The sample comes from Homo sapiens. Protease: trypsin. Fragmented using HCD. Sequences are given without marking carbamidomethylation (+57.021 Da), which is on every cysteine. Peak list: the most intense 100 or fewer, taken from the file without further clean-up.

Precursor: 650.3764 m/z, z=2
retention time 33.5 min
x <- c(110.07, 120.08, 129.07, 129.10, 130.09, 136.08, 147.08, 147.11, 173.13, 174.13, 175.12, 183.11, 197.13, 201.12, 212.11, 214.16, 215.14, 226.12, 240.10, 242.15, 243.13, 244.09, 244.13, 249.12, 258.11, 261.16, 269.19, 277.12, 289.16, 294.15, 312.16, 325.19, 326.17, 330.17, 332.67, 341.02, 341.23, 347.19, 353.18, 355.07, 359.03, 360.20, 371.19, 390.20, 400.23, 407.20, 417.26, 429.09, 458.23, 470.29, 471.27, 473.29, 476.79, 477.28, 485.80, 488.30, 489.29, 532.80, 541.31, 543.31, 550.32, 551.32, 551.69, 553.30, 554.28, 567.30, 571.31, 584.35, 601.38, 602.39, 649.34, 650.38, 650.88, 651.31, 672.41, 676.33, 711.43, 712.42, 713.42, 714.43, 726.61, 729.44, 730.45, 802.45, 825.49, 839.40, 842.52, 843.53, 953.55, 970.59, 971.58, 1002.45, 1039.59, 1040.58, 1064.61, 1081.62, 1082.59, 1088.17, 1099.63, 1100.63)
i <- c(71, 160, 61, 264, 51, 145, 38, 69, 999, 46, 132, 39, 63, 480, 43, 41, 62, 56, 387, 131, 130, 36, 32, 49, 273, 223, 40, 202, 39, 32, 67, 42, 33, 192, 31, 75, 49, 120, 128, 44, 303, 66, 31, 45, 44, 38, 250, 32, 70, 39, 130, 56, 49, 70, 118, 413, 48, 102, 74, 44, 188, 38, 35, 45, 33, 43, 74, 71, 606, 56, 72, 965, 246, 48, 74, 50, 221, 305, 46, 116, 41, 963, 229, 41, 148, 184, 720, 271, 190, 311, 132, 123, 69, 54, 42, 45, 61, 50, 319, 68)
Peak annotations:
y1-H2O: 129.10
y1-NH3: 130.09
y1: 147.11
a2: 173.13
a2 isotope: 174.13
b2-H2O: 183.11
b2: 201.12
internal QL-CO: 214.16
internal LE-CO: 215.14
internal EQ-H2O: 240.10
internal QL: 242.15
internal LE: 243.13
y2-NH3: 244.13
internal EQ: 258.11
y2: 261.16
b3-H2O: 312.16
b3: 330.17
internal LAR: 341.23
internal LEQ-H2O: 353.18
internal LEQ: 371.19
y3-NH3: 400.23
y3: 417.26
b4: 458.23
y4-H2O: 470.29
y4-NH3: 471.27
y8-NH3^2: 477.28
y8^2: 485.80
y4: 488.30
y9-H2O^2: 541.31
y9^2: 550.32
b5-H2O: 553.30
b5-NH3: 554.28
b5: 571.31
y5: 601.38
y5 isotope: 602.39
prec^2: 650.38
prec^2 isotope: 650.88
y6-NH3: 712.42
y6-NH3 isotope: 713.42
y6: 729.44
y6 isotope: 730.45
y7-NH3: 825.49
y7: 842.52
y7 isotope: 843.53
y8-NH3: 953.55
y8: 970.59
b9: 1039.59
y9-H2O: 1081.62
y9-NH3: 1082.59
y9: 1099.63
y9 isotope: 1100.63
Leading candidate: SLEQLQLARNK
Certainty: 99%
PTMs: none
Precursor mass error: +5.8 ppm
From protein: Keratocan (KERA, O60938)
Position in protein: 143-153
Organism: Homo sapiens
Residues the ladder does not order: S1-L2